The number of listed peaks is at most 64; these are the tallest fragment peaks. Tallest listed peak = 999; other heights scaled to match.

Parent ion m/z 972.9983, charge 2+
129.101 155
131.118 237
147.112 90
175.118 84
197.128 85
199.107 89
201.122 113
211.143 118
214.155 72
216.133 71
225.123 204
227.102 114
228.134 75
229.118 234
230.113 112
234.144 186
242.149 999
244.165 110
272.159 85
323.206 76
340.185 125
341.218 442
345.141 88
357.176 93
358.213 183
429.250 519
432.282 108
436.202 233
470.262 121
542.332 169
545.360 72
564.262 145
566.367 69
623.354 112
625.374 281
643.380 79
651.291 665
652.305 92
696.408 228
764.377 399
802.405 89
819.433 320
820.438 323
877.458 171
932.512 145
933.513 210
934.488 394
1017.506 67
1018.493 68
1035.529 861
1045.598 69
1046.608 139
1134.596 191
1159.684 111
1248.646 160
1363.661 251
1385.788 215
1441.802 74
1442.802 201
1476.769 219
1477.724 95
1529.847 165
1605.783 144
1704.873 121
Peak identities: none
Leading candidate: unidentified

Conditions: enzyme=trypsin. Instrument: Orbitrap Fusion Lumos, HCD.